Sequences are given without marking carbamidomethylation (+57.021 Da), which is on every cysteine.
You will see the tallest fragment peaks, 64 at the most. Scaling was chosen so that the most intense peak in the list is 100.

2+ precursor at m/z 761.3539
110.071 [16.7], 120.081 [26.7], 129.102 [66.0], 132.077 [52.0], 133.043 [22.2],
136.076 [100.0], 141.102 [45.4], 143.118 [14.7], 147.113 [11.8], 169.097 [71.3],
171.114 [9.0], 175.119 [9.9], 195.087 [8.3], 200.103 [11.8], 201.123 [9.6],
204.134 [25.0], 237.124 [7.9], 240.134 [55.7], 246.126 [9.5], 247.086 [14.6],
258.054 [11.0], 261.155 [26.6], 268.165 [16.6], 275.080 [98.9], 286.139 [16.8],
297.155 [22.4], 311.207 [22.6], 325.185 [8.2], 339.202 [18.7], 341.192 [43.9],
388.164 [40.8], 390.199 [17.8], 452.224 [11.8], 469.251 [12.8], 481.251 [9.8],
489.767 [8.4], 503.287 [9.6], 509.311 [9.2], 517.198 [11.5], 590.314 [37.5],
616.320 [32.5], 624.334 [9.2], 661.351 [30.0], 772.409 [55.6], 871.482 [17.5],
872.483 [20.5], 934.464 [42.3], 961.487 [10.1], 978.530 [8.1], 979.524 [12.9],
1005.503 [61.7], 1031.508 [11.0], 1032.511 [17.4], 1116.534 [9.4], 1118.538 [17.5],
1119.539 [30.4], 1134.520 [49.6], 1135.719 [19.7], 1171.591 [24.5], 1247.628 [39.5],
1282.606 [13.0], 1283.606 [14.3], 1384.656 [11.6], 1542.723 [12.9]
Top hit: NCLEACLASLEGGK (99%)
Mods: only the fixed ones | Monoisotopic mass: 1520.6963 Da | Error: -2.0 ppm | Bond coverage: 11 of 13 | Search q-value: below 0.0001 | Species: Nasonia vitripennis
Marked peaks: 147.113 y1, 204.134 y2, 261.155 y3, 390.199 y4, 503.287 y5, 590.314 y6, 661.351 y7, 934.464 y9, 1005.503 y10, 1247.628 y12, 275.080 b2, 388.164 b3, 129.102 y1-18, 1116.534 y11-18, 258.054 b2-17, 247.086 a2, 133.043 C(cam) immonium

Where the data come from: Sample organism: Nasonia vitripennis. The protease here was trypsin. Instrument | Q Exactive HF.